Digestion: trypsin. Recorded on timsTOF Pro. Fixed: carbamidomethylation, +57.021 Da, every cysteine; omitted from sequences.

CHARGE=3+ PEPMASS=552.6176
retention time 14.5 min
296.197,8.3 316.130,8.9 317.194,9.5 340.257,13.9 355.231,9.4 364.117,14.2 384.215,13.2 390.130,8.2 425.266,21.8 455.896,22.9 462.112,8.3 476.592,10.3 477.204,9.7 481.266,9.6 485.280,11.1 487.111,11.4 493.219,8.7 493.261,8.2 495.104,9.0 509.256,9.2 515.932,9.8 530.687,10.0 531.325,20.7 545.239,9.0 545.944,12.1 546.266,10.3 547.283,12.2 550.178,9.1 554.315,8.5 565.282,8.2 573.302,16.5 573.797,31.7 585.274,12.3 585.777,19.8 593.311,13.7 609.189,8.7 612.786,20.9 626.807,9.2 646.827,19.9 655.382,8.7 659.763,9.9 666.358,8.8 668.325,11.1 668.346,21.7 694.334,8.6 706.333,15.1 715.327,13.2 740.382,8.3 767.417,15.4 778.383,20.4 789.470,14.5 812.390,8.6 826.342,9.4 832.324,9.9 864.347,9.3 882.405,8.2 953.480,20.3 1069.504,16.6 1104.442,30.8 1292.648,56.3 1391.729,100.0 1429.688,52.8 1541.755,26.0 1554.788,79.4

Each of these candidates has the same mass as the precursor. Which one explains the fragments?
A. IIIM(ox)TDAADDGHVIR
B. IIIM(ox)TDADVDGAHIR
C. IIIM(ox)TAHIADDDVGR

B, namely IIIM(ox)TDADVDGAHIR.

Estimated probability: 0.99
Fragment matches:
425.27 → y3
668.35 → y6
767.42 → y7
384.22 → y7++
953.48 → y9
585.27 → y11++
1429.69 → y13
715.33 → y13++
340.26 → b3
706.33 → y13-H2O++
Likely co-fragmented peptide: VYVFGQGDKETLAAR (3+, m/z 551.96): y3 317.19, y5 531.33, y13 1391.73, y14 1554.79